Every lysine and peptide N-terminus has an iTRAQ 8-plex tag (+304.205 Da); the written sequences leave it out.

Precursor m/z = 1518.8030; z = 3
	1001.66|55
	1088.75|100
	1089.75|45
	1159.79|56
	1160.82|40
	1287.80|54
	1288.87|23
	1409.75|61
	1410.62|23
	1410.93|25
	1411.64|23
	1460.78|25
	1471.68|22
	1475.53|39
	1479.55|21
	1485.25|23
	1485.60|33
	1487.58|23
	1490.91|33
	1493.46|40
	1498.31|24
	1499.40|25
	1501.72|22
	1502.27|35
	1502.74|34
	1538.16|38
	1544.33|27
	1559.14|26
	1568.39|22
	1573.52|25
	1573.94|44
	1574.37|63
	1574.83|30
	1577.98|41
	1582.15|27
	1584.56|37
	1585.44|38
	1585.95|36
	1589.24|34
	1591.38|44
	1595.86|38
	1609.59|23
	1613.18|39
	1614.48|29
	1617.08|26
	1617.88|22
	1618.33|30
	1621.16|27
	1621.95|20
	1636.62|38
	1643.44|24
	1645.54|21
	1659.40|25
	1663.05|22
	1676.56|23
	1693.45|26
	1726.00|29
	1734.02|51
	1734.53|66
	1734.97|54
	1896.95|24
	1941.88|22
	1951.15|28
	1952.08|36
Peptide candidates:
- SLLSTGDENSTPGDAFGEMVTSPLTQLTLQASPLQIVK (confidence 60%)
Measured neutral mass: 4553.387 Da
Fragment assignments:
1001.66: y6
1088.75: y7
1089.75: y7+i
1159.79: y8
1160.82: y8+i
1287.80: y9
1288.87: y9+i
1409.75: b11
1410.62: b11+i
1487.58: y25-H2O^2
1573.52: y27^2
1577.98: b28^2
1734.02: b31^2
1896.95: b16

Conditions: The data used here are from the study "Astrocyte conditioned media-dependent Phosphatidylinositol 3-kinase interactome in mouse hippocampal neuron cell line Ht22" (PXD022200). The sample analysed here came from Mus musculus. Light formalin crosslinking, p85 PI3K immunoprecipitation, urea denaturation, TCEP/4-vinylpyridine, trypsin digest, iTRAQ 8plex, pooled; C18 pH 2 cleanup plus high-pH RP fractions; 260-min nano-LC C18, Orbitrap Fusion SPS-MS3 reporter quantification. Digestion protease: trypsin. Tandem mass spectra were obtained on Orbitrap Fusion by means of CID fragmentation. Fragment tolerance: 0.5 m/z.